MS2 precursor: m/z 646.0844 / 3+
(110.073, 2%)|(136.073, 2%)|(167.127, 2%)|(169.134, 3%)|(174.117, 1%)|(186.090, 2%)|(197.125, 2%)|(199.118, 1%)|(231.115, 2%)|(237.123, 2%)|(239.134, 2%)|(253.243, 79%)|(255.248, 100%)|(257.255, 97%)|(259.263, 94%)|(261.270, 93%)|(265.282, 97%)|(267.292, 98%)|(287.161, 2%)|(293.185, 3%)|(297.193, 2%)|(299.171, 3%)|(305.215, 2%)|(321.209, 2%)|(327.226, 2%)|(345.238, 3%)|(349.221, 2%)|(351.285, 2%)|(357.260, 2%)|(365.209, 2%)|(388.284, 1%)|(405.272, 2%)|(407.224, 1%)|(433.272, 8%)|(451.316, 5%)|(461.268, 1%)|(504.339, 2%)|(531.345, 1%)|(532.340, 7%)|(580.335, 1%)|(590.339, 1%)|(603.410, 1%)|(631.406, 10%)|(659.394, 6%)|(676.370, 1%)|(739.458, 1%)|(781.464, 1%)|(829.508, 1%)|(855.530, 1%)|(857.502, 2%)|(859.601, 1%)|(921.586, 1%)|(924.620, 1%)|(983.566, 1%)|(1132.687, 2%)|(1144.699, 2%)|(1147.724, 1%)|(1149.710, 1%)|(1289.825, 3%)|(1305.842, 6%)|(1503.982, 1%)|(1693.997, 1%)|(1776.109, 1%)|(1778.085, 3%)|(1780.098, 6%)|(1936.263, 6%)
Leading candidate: (tmtpro)-QVVPEK(tmtpro)PVK(tmtpro) (good)
Modifications: a TMTpro tag on the N-terminus, a TMTpro tag on K6 and a TMTpro tag on K9
Calculated monoisotopic mass: 1935.2339 Da
Intensity explained: 6%
Protein match: Activated RNA polymerase II transcriptional coactivator p15 (Sub1, A0A8C2LFM7)
Location: 30-38
Taxon: Cricetulus griseus
Order taken from the database: P4-E5, P7-V8
Ion assignments: b3 631.406, b1 433.272, b2 532.340, y6 1305.842, y1 451.316, b6 1289.825, a1 405.272, tag ion 305.215, a2 504.339, b5 857.502, a3 603.410, a5 829.508, y8 1503.982

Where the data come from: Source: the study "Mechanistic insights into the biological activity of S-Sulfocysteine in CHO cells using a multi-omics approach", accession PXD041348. Sample: Cricetulus griseus. Sample conditions: run type: fraction series; strain: CHO-K1 GS; material: cells; extract: tryptic peptides, high pH reversed-phase fraction; fraction: fraction 4. The protease here was trypsin. Source instrument: timsTOF Pro.